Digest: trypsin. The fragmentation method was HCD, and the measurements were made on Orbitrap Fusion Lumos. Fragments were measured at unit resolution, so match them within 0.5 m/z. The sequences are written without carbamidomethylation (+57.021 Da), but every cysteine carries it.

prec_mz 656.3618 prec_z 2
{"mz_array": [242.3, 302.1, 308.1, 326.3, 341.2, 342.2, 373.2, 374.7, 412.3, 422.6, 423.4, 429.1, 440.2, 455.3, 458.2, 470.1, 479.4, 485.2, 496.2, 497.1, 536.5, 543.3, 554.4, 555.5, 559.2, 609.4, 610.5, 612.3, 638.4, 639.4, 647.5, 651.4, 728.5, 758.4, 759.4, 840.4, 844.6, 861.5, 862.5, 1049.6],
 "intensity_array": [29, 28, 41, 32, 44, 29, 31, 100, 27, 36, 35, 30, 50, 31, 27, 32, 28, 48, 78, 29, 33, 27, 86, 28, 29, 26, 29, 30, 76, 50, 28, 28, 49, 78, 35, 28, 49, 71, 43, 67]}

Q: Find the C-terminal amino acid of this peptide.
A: M, methionine.

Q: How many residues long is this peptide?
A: A total of 12 residues.

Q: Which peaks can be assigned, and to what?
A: y7 758.4, b2 242.3, b3 341.2, b4 440.2, b5 554.4, b6 651.4, b8 861.5, b10 1049.6, y3-H2O 302.1, a4 412.3, precursor-H2O(2+) 647.5, b5 iso1 555.5, y7 iso1 759.4, b8 iso1 862.5

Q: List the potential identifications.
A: QIVVNPPLMGLM
Match probability: 0.99

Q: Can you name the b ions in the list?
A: b2, b3, b4, b5, b6, b8 and b10.

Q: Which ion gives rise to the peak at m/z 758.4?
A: mz=758.4; ion=y7; description=the last 7 residues (PPLMGLM), charge 1+